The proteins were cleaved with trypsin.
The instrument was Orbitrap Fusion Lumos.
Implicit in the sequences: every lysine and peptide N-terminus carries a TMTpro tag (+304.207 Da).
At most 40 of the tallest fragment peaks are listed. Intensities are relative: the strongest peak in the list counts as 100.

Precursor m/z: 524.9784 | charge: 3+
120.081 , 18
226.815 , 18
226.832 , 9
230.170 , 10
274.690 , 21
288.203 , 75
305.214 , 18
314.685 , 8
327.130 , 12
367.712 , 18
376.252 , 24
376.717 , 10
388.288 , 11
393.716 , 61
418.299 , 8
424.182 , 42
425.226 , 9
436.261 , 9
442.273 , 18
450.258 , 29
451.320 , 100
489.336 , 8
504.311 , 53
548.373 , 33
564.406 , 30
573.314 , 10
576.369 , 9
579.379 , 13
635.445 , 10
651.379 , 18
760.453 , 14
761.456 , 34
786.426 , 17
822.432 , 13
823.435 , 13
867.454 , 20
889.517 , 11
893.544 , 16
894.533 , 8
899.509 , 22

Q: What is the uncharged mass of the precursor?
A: 1571.913 Da, i.e. (m/z − 1.00728) × 3.

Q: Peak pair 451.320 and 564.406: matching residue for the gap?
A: The observed gap, 113.086, agrees with the residue mass of leucine or isoleucine (L/I), 113.084.

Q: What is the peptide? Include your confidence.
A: AQFTDAAIK, 0.99

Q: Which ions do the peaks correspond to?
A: 451.320 [y1], 564.406 [y2], 635.445 [y3], 376.252 [b1], 504.311 [b2], 651.379 [b3], 867.454 [b5], 120.081 [imm(F)], 305.214 [intact tag]

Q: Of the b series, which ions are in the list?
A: b1, b2, b3 and b5.

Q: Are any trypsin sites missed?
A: None present.